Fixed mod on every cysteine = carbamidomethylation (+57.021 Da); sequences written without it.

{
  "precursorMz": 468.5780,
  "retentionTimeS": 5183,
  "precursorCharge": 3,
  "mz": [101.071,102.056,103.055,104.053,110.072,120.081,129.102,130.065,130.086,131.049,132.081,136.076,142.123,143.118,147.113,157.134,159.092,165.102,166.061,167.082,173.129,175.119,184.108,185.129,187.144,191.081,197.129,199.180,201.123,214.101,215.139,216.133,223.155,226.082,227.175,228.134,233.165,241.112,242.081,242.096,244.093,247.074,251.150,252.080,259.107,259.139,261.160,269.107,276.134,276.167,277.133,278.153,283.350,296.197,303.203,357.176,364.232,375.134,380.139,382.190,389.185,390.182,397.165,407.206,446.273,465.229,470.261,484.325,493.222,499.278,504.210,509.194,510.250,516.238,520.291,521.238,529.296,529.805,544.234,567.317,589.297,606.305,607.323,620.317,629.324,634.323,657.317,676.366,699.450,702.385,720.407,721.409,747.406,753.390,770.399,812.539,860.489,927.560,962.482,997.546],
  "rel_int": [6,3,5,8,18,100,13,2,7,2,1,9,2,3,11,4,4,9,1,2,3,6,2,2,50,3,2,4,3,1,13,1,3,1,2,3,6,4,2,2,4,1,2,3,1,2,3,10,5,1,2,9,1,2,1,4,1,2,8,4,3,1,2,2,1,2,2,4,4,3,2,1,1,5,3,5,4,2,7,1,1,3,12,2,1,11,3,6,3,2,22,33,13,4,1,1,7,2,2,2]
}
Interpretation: FQMHILLNEMK
Reliability: high
Also possible: none close
Chemical formula: C63H102N16O16S2
Monoisotopic mass: 1402.7101 Da
Intensity explained: 45%
Neutral mass: 1402.712 Da
Order not shown by the fragments: F1-Q2, N8-E9
Identified fragments: 120.081 [imm F] | 110.072 [imm H] | 129.102 [y1-H2O] | 747.406 [y6] | 147.113 [y1] | 634.323 [y5] | 278.153 [y2] | 104.053 [imm M] | 544.234 [b4] | 130.086 [y1-NH3] | 860.489 [y7] | 101.071 [imm Q] | 521.238 [y4] | 276.134 [b2] | 516.238 [a4] | 382.190 [int(MHI)] | 357.176 [int(LNE)] | 499.278 [y8++] | 102.056 [imm E] | 657.317 [b5] | 389.185 [y3-H2O] | 470.261 [int(LLNE)] | 375.134 [int(NEM)] | 504.210 [y4-NH3] | 397.165 [int(QMH)] | 770.399 [b6] | 364.232 [int(HIL)] | 259.107 [b2-NH3] | 629.324 [a5] | 510.250 [int(QMHI)]
Another precursor seems to contribute: TILSLMTR (2+), giving 175.119 [y1] | 215.139 [b2] | 276.167 [y2] | 407.206 [y3] | 520.291 [y4] | 607.323 [y5] | 720.407 [y6]

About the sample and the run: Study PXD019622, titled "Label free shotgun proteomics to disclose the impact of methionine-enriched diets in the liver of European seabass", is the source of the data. The biological material was derived from Dicentrarchus labrax. Experimental condition: material: liver; time: 85 days of feeding. Enzyme: trypsin. MS/MS acquired on Q Exactive.